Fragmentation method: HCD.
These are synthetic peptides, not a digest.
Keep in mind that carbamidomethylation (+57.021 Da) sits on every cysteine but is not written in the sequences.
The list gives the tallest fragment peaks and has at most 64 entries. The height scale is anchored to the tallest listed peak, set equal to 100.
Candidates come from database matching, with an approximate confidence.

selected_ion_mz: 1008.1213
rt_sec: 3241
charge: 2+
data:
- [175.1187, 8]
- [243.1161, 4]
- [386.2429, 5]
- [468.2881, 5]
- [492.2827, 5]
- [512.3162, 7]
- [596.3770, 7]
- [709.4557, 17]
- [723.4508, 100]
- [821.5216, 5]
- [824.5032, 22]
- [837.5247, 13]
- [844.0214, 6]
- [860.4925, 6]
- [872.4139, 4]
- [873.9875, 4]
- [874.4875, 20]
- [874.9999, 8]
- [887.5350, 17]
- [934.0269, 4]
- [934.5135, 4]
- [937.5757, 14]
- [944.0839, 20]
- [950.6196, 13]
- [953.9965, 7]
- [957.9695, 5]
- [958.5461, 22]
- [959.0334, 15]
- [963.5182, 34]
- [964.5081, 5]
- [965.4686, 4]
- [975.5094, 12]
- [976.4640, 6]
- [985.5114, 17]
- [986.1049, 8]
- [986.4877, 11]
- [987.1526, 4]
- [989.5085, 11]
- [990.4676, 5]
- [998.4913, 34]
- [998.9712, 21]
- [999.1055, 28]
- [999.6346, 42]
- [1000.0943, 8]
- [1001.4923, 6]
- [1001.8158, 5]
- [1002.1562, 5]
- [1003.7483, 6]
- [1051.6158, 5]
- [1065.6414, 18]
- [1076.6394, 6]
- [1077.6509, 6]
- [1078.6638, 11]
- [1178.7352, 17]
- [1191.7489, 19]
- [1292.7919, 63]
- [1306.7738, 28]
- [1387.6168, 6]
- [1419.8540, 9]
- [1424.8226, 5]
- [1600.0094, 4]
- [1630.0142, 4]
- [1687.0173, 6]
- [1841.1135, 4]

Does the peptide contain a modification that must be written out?
Modifications to report: none.

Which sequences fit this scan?
#1 KLSGPLLQLQLTPPLQLR - 0.99

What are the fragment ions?
723.45 is y6 | 1292.79 is b12 | 999.11 is precursor-H2O 2+ | 1306.77 is y11 | 824.50 is y7 | 944.08 is y17 2+ | 1191.75 is b11 | 1065.64 is y9 | 1178.74 is y10 | 887.54 is y16 2+ | 709.46 is b7 | 937.58 is y8 | 837.52 is b8 | 950.62 is b9 | 1078.66 is b10 | 1419.85 is y12 | 175.12 is y1 | 512.32 is y4-NH3 | 596.38 is b6 | 1687.02 is y15 | 844.02 is y15 2+ | 386.24 is b4 | 1630.01 is y14 | 1841.11 is b17 | 1600.01 is b15

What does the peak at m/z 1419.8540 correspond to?
The peak at m/z 1419.8540 comes from y12, that is, the last 12 residues (LQLQLTPPLQLR), charge 1+.